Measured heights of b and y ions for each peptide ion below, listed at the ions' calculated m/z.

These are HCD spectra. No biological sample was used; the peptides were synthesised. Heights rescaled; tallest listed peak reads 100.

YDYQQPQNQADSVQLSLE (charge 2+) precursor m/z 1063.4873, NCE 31
<pre>
148.060=27% y1
261.145=51% y2
279.098=43% b2
348.177=15% y3
442.161=29% b3
461.261=12% y4
570.219=47% b4
589.319=13% y5
698.278=100% b5
923.389=9% b7
1037.432=7% b8
1165.491=10% b9
1236.528=6% b10
1351.555=3% b11
1428.697=15% y13
1438.587=4% b12
1537.655=4% b13
1665.714=2% b14
</pre>

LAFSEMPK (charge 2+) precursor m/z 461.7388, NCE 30
<pre>
147.113=5% y1
185.128=40% b2
244.166=76% y2
332.197=1% b3
369.678=6% y6++
375.206=16% y3
504.249=9% y4
591.281=40% y5
738.349=100% y6
809.386=54% y7
</pre>

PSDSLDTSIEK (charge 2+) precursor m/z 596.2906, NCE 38
<pre>
147.113=48% y1
185.092=54% b2
276.155=49% y2
300.119=44% b3
387.151=27% b4
389.239=28% y3
476.271=45% y4
500.235=7% b5
577.319=67% y5
615.262=27% b6
692.346=51% y6
716.310=5% b7
803.342=6% b8
805.430=22% y7
892.462=36% y8
1007.489=42% y9
1094.521=100% y10
</pre>

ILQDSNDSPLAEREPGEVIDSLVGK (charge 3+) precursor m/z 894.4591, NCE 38
<pre>
147.113=21% y1
204.134=100% y2
227.175=29% b2
303.203=56% y3
355.234=5% b3
416.287=10% y4
470.261=3% b4
503.319=23% y5
557.293=2% b5
557.311=2% y11++
618.346=11% y6
699.883=1% y13++
731.430=5% y7
764.404=2% y14++
799.923=3% y15++
830.498=3% y8
904.991=4% y17++
948.507=4% y18++
1063.042=1% y20++
1106.558=1% y21++
1113.615=3% y11
</pre>

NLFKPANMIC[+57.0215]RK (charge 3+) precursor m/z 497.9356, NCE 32
<pre>
147.113=7% y1
228.134=13% b2
232.126=1% y3++
288.668=3% y4++
303.214=3% y2
354.188=4% y5++
375.203=6% b3
393.219=1% b7++
411.210=5% y6++
446.728=3% y7++
463.245=49% y3
495.255=100% y8++
559.302=30% y9++
576.329=28% y4
632.836=31% y10++
707.369=14% y5
785.430=8% b7
821.412=12% y6
892.449=7% y7
916.471=2% b8
989.502=63% y8
</pre>

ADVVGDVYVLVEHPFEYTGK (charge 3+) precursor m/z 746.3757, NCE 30
<pre>
147.113=8% y1
187.071=19% b2
204.134=10% y2
286.140=87% b3
305.182=10% y3
385.208=13% b4
442.230=3% b5
468.245=8% y4
489.738=4% y8++
557.257=3% b6
597.288=4% y5
603.793=4% y10++
660.335=17% y11++
709.869=15% y12++
791.401=28% y13++
840.935=13% y14++
841.409=45% y7
898.449=8% y15++
926.959=100% y16++
976.494=55% y17++
978.468=20% y8
1026.028=5% y18++
1107.510=26% y9
1206.579=30% y10
1319.663=40% y11
1418.731=12% y12
1581.795=4% y13
</pre>

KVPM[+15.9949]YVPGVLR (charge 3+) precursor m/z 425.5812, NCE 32
<pre>
175.119=44% y1
236.633=6% b4++
271.176=19% y5++
288.203=7% y2
444.293=17% y4
472.259=25% b4
541.346=100% y5
635.322=17% b5
734.391=30% b6
</pre>

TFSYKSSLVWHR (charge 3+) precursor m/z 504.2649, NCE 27
<pre>
175.119=15% y1
249.123=15% b2
249.632=16% y3++
299.166=8% y4++
312.178=16% y2
498.257=88% y3
506.788=21% y8++
588.320=6% y9++
597.326=25% y4
627.314=5% b5
631.836=100% y10++
705.370=21% y11++
801.378=7% b7
884.474=26% y7
914.462=23% b8
1013.530=7% b9
</pre>

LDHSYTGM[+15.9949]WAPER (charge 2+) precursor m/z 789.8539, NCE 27
<pre>
175.119=18% y1
366.177=50% b3
401.214=51% y3
453.209=26% b4
472.251=20% y4
616.273=12% b5
658.331=15% y5
675.798=100% y11++
733.312=17% y12++
862.388=22% y7
963.435=38% y8
1126.499=39% y9
1178.494=15% b10
1213.531=39% y10
</pre>